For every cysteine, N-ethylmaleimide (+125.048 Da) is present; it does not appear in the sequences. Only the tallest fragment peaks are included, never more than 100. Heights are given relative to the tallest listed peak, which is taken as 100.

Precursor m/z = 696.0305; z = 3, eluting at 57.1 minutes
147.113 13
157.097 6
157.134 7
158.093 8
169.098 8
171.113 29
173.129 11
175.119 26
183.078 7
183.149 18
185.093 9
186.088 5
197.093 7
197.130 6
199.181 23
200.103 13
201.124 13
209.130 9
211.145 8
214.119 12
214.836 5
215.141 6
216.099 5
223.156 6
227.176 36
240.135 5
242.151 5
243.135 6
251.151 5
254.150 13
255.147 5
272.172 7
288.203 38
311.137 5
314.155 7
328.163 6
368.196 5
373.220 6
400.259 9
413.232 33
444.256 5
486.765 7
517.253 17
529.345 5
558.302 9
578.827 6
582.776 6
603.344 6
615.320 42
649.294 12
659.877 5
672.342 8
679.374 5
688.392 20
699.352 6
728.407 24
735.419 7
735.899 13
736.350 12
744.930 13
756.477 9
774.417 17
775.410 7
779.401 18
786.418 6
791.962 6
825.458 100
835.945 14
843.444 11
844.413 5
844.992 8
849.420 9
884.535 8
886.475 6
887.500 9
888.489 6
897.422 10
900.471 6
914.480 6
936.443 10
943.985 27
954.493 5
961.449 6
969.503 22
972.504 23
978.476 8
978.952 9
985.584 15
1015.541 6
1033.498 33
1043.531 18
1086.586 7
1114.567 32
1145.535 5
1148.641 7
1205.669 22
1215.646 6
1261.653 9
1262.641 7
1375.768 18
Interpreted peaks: 158.093 -> y(1)-NH3 | 175.119 -> y(1) | 214.119 -> y(4)-NH3(2+) | 255.147 -> y(2)-NH3 | 272.172 -> y(2) | 373.220 -> y(3) | 413.232 -> y(8)(2+) | 444.256 -> y(4) | 486.765 -> y(9)(2+) | 558.302 -> y(5) | 615.320 -> y(6) | 728.407 -> y(7) | 825.458 -> y(8) | 843.444 -> b(7) | 954.493 -> b(8)-H2O | 972.504 -> b(8) | 1043.531 -> b(9) | 1114.567 -> b(10) | 1261.653 -> b(11)
Likeliest peptide: KLLETEEEAAFPLGNATPR
Confidence: 0.99
Next best: -
Elemental formula: C92H148N24O31; Mass error: -2.2 ppm; Intensity explained: 31%; Cleavages seen: 12 of 18; Residues the ladder does not order: K1-E7
Probably co-isolated: VNNASLIGLGYTQSLRPGVK, 3+, precursor 696.39. Ions: 147.113 -> y(1) | 328.163 -> b(3) | 400.259 -> y(4) | 756.477 -> y(7) | 884.535 -> y(8) | 985.584 -> y(9) | 1148.641 -> y(10) | 1205.669 -> y(11) | 1375.768 -> y(13)

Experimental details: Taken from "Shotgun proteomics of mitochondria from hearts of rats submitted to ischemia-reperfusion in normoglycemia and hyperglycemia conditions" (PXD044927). The analysed material came from Rattus norvegicus. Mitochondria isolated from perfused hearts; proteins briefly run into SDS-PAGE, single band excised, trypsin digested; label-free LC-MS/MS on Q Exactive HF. Sample conditions: material: cardiac mitochondria; treatment: ex vivo ischemia-reperfusion; medium: hyperglycemic Krebs-Henseleit buffer. Proteolysis was carried out with trypsin. Tandem mass spectra were obtained on Q Exactive HF.